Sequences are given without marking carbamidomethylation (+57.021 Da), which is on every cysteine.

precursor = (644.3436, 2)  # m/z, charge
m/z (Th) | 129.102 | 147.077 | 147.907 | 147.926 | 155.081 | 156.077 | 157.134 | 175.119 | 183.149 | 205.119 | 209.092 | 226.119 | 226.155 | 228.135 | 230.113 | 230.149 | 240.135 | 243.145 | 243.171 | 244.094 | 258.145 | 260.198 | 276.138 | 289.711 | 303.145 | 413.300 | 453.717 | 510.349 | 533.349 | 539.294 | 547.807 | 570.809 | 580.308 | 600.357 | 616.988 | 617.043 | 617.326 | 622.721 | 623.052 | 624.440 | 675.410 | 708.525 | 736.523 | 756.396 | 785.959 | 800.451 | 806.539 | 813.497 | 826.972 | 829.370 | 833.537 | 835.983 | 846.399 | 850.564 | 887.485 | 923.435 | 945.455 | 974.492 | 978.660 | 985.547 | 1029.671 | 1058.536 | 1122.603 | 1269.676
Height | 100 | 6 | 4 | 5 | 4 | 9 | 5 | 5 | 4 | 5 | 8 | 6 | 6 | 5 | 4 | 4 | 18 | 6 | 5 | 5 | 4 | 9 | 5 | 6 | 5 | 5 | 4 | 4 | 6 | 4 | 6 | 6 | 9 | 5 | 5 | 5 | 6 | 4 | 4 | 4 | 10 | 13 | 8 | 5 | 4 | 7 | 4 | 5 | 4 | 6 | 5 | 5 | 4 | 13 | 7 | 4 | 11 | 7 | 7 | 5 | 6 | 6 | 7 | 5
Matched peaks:
mz,ion
303.145,y2 +HF
945.455,y8
1058.536,y9 +I
230.149,b2 +KT
813.497,b7
985.547,b9 +GD
1122.603,b10 +H
Sequence: KTIAKRDGDHF
Reliability: 90%
Molecular formula: C56H90N18O17 | Error: -0.4 ppm | Backbone bonds with an ion: 5 of 10 | Source protein: Short/branched chain specific acyl-CoA dehydrogenase, mitochondrial (acdh-1, H2KZG6) | Location: 180-190

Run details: The sample was taken from Caenorhabditis elegans. The sample: strain: syp-4::ha(ie29); gfp::cosa-1(meIs8); genotype: HA-tagged SYP-4, GFP-tagged COSA-1; material: meiotic nuclei from germline; time: young adult (48 hours after L1); medium: peptone-enriched nematode growth medium with E. coli OP50; treatment: bait: anti-HA antibody (SYP-4::HA); extract: anti-HA immunoprecipitation, in-gel digestion. Cleaved with chymotrypsin.